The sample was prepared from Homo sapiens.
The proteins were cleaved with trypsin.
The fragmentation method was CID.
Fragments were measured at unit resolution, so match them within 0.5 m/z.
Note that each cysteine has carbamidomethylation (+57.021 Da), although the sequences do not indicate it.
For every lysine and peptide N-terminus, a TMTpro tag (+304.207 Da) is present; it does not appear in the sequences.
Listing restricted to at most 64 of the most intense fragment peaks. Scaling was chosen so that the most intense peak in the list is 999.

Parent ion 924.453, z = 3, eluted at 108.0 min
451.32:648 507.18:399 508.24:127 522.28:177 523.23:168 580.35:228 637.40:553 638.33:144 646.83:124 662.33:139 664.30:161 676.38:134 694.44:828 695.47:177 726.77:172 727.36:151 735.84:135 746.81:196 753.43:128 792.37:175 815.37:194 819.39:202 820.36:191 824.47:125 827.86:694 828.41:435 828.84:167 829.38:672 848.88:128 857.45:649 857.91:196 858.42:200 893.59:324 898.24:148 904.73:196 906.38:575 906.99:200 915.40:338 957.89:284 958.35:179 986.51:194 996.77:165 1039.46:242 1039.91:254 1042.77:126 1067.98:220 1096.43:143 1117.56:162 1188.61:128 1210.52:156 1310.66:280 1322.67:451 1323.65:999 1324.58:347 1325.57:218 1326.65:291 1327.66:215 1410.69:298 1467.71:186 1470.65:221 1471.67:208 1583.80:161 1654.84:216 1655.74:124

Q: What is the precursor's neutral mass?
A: 2770.337 Da [(m/z − 1.00728) × 3].

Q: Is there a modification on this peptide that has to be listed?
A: Nope.

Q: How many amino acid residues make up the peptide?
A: Its length is 20 residues.

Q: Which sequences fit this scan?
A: AFTEANDGSLCLAMEYGGEK
Assignment confidence: very high, 99%

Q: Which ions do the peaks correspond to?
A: 451.32: y1, 580.35: y2, 637.40: y3, 694.44: y4, 857.45: y5, 986.51: y6, 1117.56: y7, 1188.61: y8, 753.43: b4, 824.47: b5, 1310.66: b10, 1470.65: b11, 735.84: b11^2+, 1583.80: b12, 792.37: b12^2+, 1654.84: b13, 827.86: b13^2+, 893.59: b14^2+, 957.89: b15^2+, 1039.46: b16^2+, 1067.98: b17^2+, 1096.43: b18^2+, 676.38: y4-H2O, 646.83: b10-H2O^2+, 638.33: y3 isotope, 695.47: y4 isotope, 1471.67: b11 isotope, 1655.74: b13 isotope

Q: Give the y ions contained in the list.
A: y1, y2, y3, y4, y5, y6, y7 and y8.